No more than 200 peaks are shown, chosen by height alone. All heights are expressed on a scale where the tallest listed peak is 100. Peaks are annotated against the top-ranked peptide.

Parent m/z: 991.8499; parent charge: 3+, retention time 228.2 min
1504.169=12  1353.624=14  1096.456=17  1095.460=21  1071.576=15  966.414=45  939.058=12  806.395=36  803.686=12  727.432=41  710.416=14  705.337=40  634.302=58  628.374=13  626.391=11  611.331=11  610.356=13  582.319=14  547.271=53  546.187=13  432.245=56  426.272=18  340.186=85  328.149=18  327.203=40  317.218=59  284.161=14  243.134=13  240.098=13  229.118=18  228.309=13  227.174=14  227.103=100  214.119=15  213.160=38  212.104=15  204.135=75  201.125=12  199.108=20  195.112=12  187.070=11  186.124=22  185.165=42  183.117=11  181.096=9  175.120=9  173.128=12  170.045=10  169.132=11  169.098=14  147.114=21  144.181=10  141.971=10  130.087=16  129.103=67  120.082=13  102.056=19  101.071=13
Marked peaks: 102.06 E immonium, 129.10 y1-H2O, 130.09 y1-NH3, 147.11 y1, 173.13 LS-CO internal, 181.10 TP-H2O internal, 185.17 a2, 186.12 y2-H2O, 199.11 TP internal, 201.13 LS internal, 204.14 y2, 213.16 b2, 214.12 NV internal, 227.10 PE internal, 227.17 LL internal, 229.12 VE internal, 243.13 EL internal, 317.22 y3, 327.20 LNV internal, 328.15 TPE internal, 340.19 PEL internal, 426.27 NVLV internal, 432.25 y4, 547.27 y5, 610.36 b6-H2O, 611.33 b6-NH3, 628.37 b6, 634.30 y6, 705.34 y7, 710.42 b7-NH3, 727.43 b7, 806.40 y8, 966.41 y9, 1095.46 y10, 1096.46 y10 M+1
Top candidate: VLSTLNVLVTPELLETGVEC[Carbamidomethyl]TASN[Deamidated]DLGK (prob. 90%)
Modifications: carbamidomethylation on C20 and deamidation on N24
Monoisotopic mass: 2972.5264 Da
Error: +0.5 ppm
Backbone bonds with an ion: 13 of 27
Source protein: Cell surface glycoprotein MUC18 (MCAM, P43121)
Position in protein: 480-507

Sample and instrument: Taxon: Homo sapiens. Recorded for this sample: strain: HUVEC (primary human umbilical vein endothelial cells); material: endothelial cells; extract: cytoplasmic protein fraction; treatment: untreated control; method: Q Exactive, data-dependent acquisition, label-free. Protease: trypsin. The data were collected using HCD fragmentation.